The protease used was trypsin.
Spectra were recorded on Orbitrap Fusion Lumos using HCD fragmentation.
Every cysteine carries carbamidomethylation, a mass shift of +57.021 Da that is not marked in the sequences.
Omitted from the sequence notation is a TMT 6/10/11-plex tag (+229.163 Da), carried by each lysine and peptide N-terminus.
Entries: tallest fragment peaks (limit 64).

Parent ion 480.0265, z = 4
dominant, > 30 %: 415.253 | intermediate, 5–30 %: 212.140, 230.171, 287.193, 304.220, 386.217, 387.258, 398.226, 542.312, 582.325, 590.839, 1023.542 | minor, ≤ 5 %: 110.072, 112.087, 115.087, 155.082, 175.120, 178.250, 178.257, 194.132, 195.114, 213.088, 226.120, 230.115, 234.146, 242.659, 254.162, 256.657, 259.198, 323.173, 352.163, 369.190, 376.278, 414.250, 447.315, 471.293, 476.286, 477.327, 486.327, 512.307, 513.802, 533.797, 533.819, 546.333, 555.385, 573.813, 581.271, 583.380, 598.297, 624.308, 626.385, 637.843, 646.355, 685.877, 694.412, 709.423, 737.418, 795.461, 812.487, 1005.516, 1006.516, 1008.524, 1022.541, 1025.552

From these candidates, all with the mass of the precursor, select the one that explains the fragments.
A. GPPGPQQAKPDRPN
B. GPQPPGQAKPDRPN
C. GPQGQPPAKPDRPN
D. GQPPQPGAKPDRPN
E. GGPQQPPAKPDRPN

D
A count of matched b and y ions gives 5 for A, 6 for B, 6 for C, 10 for D and 5 for E.

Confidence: high, 99%
Marked peaks: 230.115 y2; 386.217 y3; 598.297 y5; 513.802 y7++; 542.312 y8++; 590.839 y9++; 287.193 b1; 415.253 b2; 512.307 b3; 737.418 b5; 213.088 y2-NH3; 369.190 y3-NH3; 581.271 y5-NH3; 533.797 y8-NH3++; 582.325 y9-NH3++; 646.355 y10-NH3++; 398.226 b2-NH3; 259.198 a1; 387.258 a2; 709.423 a5; 155.082 int. PG; 195.114 int. PP; 226.120 int. QP; 254.162 int. RP; 323.173 int. QPP; 486.327 int. GAK; 583.380 int. PGAK; 795.461 int. PGAKPD; 112.087 imm R-NH3; 230.171 cleaved tag